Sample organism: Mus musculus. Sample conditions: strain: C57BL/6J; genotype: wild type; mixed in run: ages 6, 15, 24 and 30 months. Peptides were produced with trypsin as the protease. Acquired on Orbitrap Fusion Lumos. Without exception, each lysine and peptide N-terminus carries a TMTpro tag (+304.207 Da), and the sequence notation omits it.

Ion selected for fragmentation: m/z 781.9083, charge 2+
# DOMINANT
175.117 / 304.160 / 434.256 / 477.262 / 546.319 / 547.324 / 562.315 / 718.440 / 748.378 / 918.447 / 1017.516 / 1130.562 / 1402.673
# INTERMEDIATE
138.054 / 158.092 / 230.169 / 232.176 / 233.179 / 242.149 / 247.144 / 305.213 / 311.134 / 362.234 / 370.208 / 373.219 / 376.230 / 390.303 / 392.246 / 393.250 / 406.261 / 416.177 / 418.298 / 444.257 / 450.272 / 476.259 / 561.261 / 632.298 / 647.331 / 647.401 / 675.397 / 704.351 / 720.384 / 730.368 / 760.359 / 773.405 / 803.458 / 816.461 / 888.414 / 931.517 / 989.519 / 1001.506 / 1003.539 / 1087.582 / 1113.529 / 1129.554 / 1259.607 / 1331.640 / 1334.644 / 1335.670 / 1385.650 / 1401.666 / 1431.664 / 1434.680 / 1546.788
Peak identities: y1+ +R 175.117; y2+ +E 304.160; y4+ +QE 561.261; y5+ +A 632.298; y6+ +Q 760.359; y7+ +Q 888.414; y8+ +L 1001.506; y9+ +Q 1129.554; b1+ +E 434.256; b2+ +Q 562.315; b3+ +L 675.397; b4+ +Q 803.458; b5+ +Q 931.517; y1-NH3+ 158.092; y3-NH3+ 416.177; a1+ 406.261; a3+ 647.401; QLQ internal 370.208; tag ion 305.213
Interpretation: EQLQQAQEER (prob. 99%)
Mods: only the fixed ones; Theoretical neutral mass: 1561.8021 Da; Mass error: -0.0 ppm; Matched intensity: 26%; Measured neutral mass: 1561.802 Da; Order taken from the database: Q7-E8